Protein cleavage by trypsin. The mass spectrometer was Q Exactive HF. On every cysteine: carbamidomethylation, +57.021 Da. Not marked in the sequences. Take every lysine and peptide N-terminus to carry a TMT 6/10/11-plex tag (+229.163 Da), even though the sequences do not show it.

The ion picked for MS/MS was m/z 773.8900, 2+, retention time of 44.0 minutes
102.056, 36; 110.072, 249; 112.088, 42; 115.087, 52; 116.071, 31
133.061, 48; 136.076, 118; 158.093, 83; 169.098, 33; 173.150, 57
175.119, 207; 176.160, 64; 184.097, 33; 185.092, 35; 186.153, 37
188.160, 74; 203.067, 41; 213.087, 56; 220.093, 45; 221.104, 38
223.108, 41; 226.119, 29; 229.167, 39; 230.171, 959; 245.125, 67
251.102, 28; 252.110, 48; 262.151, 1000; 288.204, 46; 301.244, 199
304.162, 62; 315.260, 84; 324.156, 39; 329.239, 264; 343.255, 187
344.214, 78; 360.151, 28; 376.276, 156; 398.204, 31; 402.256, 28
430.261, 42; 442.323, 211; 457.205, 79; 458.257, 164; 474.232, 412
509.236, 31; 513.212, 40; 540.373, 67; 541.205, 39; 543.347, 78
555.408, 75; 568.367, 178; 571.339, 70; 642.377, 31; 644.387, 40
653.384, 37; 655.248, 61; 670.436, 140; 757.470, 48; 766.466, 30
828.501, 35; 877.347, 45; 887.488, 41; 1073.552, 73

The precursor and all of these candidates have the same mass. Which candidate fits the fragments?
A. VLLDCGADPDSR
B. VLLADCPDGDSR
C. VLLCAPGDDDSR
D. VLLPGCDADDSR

VLLDCGADPDSR, listed as A. Looking at matched b and y ions, we get 10 for A, 5 for B, 5 for C and 5 for D.

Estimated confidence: 0.99
Annotation:
ion	m/z
immonium R-NH3	112.088
y1-NH3	158.093
y1	175.119
internal DP-CO	185.092
internal DS	203.067
internal DP	213.087
tag ion	230.171
y2-NH3	245.125
y2	262.151
a1	301.244
b1	329.239
y3-NH3	360.151
b2	442.323
y4-NH3	457.205
y4	474.232
b3	555.408
b4	670.436
y8	877.347
b6	887.488
b8	1073.552